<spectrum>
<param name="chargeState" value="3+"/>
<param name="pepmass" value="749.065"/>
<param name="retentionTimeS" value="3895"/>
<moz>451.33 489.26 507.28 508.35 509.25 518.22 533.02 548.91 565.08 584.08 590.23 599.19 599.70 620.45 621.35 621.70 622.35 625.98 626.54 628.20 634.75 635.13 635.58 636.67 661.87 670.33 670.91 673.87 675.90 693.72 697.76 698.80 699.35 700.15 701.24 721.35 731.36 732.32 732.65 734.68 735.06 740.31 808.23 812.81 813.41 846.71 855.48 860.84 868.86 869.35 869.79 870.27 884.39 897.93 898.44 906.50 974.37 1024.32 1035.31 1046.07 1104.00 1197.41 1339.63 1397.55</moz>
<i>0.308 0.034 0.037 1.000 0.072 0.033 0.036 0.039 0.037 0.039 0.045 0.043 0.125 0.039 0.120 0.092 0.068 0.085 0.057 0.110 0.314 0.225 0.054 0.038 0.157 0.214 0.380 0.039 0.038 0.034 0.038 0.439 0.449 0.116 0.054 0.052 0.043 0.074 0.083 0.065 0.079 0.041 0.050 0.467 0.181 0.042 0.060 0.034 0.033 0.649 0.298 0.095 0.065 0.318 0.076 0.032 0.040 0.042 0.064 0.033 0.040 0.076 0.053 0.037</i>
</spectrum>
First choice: (+304.21)-TAEDSPEYAAGVEIGK(+304.21) (high, 99%)
Modified residues: a TMTpro tag on the N-terminus and a TMTpro tag on K16; Molecular formula: C86[13C]14H159N19[15N]4O34; Monoisotopic mass: 2244.1771 Da; Intensity explained: 57%; Bond coverage: 9 of 15; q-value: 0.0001; Residues the ladder does not order: T1-D4, S5-P6, E7-Y8, V12-E13
Fragment ions: {"508.35": "y2", "869.35": "b14²⁺", "812.81": "b13²⁺", "698.80": "b11²⁺", "670.91": "y10²⁺", "897.93": "b15²⁺", "634.75": "b9²⁺", "451.33": "y1", "670.33": "b10²⁺", "599.70": "b8²⁺", "621.35": "y3", "625.98": "b9-H2O²⁺", "732.65": "y4-H2O", "509.25": "y2 iso1", "1339.63": "b10", "721.35": "b4", "906.50": "y6"}

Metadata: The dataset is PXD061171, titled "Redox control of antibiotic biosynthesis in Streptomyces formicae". Sample species: Streptomyces formicae. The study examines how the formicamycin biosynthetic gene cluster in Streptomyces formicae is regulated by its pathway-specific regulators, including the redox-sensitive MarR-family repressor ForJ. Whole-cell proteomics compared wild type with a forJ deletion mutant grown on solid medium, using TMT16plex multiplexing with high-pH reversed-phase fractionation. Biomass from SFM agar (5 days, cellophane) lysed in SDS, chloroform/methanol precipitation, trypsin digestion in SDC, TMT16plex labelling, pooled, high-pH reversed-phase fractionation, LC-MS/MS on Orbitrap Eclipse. The sample: material: whole-cell biomass; medium: SFM agar; time: 5 days growth. Enzyme used for proteolysis: trypsin. For these measurements the instrument was Orbitrap Eclipse and fragmentation was done by CID. Fragments were measured at unit resolution, so match them within 0.5 m/z.